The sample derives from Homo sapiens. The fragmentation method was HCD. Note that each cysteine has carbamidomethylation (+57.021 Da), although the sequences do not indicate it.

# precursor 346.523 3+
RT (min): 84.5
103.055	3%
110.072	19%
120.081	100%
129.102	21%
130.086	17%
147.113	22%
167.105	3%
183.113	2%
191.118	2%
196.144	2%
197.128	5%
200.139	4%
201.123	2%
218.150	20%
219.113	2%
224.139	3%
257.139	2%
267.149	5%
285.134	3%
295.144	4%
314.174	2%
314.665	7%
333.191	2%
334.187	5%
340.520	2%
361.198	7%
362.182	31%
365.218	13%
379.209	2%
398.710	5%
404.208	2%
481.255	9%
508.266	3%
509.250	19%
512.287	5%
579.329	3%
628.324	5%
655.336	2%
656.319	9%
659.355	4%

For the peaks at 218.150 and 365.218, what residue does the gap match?
The separation is 147.068, consistent with phenylalanine (F) at residue mass 147.068.

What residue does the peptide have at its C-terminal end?
That is lysine (K).

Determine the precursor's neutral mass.
From (m/z − 1.00728) × 3 we get 1036.547 Da.

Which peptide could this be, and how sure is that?
QIHFFFAK
Certainty: 99%

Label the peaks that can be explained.
110.072: Imm-H | 120.081: Imm-F | 129.102: y_1-18 | 130.086: y_1-17 | 147.113: y_1 | 183.113: y_3^2 | 191.118: int(FA-28) | 200.139: y_2-18 | 201.123: y_2-17 | 218.150: y_2 | 219.113: int(FA) | 224.139: b_2-18 | 257.139: int(HF-28) | 267.149: int(FF-28) | 285.134: int(HF) | 295.144: int(FF) | 340.520: parent-18^3 | 361.198: b_3-18 | 362.182: b_3-17 | 365.218: y_3 | 379.209: b_3 | 398.710: y_6^2 | 508.266: b_4-18 | 509.250: b_4-17 | 512.287: y_4 | 655.336: b_5-18 | 656.319: b_5-17 | 659.355: y_5

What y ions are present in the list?
y1, y2, y3, y4, y5 and y6.

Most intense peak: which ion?
You are looking at Imm-F at m/z 120.081, which corresponds to the immonium ion of phenylalanine.